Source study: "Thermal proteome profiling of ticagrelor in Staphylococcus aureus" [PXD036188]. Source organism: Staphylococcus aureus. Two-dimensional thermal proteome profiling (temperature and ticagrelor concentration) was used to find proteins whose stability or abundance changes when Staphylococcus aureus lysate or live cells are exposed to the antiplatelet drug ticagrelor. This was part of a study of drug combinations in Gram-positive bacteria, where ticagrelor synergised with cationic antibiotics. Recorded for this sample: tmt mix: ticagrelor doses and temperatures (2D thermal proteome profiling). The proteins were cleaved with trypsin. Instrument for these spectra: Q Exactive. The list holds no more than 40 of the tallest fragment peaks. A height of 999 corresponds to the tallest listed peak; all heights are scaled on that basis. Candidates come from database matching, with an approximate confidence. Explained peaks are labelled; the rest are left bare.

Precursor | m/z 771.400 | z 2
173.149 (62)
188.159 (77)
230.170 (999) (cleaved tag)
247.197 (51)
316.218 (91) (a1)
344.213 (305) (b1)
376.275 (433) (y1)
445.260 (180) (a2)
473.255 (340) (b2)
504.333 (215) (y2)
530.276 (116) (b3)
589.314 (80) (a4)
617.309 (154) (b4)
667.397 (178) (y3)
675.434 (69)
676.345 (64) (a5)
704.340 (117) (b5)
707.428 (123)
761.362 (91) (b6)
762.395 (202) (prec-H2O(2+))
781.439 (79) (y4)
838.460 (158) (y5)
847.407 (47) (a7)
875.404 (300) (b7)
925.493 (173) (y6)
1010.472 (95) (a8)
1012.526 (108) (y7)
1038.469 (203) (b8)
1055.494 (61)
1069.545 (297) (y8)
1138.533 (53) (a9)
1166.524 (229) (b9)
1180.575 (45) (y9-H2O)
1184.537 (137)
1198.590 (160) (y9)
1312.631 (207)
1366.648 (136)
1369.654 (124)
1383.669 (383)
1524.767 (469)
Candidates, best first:
1. [TMT6plex]-NEGSSGNYQK[TMT6plex], probability 0.99
Modifications: a TMT 6/10/11-plex tag on the N-terminus and a TMT 6/10/11-plex tag on K10; Monoisotopic mass: 1540.7887 Da; Explained intensity: 74%; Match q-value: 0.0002; Stretches of unproven order: none